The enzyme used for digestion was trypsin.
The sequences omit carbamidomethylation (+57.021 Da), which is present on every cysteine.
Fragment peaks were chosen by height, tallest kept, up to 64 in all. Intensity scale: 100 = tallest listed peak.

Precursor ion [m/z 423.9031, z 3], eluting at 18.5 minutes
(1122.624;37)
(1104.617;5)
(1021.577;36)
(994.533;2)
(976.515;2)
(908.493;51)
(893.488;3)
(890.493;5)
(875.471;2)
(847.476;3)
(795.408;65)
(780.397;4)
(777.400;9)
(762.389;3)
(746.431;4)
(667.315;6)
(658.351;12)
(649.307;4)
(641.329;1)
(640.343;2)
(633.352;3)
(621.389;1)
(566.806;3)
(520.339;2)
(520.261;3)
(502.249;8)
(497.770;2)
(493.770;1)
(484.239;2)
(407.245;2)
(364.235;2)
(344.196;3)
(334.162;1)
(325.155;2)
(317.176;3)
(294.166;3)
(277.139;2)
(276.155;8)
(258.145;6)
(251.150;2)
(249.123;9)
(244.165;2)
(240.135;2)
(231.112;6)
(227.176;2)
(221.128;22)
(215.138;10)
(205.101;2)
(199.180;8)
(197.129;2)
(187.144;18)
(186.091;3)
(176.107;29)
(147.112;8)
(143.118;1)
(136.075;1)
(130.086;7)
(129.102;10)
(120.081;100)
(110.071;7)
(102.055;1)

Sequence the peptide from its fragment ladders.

Charge 3+ and m/z 423.9031 put the neutral mass of the precursor at 1268.687 Da.

Starting from water plus a proton (19.018), the y series reads from the C-terminus:
y1 147.112: +128.094 = K
y2 276.155: +129.043 = E
y4 502.249: +226.094 = a gap that could be E + P
y5 658.351: +156.102 = R
y6 795.408: +137.057 = H
y7 908.493: +113.085 = L/I
y8 1021.577: +113.084 = L/I
y9 1122.624: +101.047 = T
Last y ion to whole peptide (MH+): 147.07 = F

What the steps support is FTLLHR<226.094>EK; they leave the rest open. Any L could be I.

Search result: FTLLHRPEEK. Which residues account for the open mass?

PE weighs 226.095, for the gap of 226.094.
The peptide's calculated mass is 1268.688 Da.

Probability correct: 99%
Labelled peaks: 120.081 is immonium F | 795.408 is y6 | 908.493 is y7 | 1122.624 is y9 | 1021.577 is y8 | 221.128 is a2 | 187.144 is TL-CO internal | 658.351 is y5 | 129.102 is y1-H2O | 215.138 is TL internal | 777.400 is y6-H2O | 249.123 is b2 | 199.180 is LL-CO internal | 502.249 is y4 | 147.112 is y1 | 276.155 is y2 | 110.071 is immonium H | 130.086 is y1-NH3 | 258.145 is y2-H2O | 231.112 is b2-H2O | 1104.617 is y9-H2O | 344.196 is b3-H2O | 294.166 is HR internal | 520.261 is HRPE internal | 364.235 is LLH internal | 640.343 is y5-H2O | 251.150 is LH internal | 227.176 is LL internal | 484.239 is y4-H2O | 197.129 is TL-H2O internal | 641.329 is y5-NH3 | 102.055 is immonium E